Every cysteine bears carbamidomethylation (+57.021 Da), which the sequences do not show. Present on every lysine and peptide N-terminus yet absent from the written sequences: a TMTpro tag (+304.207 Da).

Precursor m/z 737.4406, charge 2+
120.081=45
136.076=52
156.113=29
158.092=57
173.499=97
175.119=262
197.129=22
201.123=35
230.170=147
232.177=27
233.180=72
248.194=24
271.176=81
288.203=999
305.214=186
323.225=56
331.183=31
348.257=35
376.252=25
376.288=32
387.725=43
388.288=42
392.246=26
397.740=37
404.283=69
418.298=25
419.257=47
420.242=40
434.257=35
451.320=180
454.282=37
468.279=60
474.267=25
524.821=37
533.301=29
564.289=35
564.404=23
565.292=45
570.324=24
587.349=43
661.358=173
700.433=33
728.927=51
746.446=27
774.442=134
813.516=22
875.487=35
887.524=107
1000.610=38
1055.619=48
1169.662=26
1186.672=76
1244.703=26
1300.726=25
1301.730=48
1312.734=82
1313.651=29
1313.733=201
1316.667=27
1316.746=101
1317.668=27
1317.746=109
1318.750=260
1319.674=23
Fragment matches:
175.119  y1
288.203  y2
474.267  y4
587.349  y5
700.433  y6
813.516  y7
1055.619  y10
419.257  b1
533.301  b3
661.358  b4
774.442  b5
887.524  b6
1000.610  b7
1186.672  b9
158.092  y1-NH3
271.176  y2-NH3
570.324  y5-NH3
746.446  a5
728.927  p-NH3++
305.214  tag ion
Suggested sequence: NGGQILIADLR (99%)
PTMs: only the fixed ones; Chemical formula: C58[13C]7H113N17[15N]2O19; Theoretical neutral mass: 1472.8636 Da; Mass error: +2.1 ppm; Bonds covered: 8 of 10; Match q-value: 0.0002; Order not shown by the fragments: A8-D9

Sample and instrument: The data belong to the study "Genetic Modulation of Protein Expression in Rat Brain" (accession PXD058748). The sample under study is from Rattus norvegicus. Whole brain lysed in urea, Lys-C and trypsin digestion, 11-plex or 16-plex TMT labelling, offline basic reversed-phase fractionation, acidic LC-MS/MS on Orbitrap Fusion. Sample conditions: material: whole brain. The proteins were cleaved with trypsin. Instrument: Orbitrap Fusion, HCD.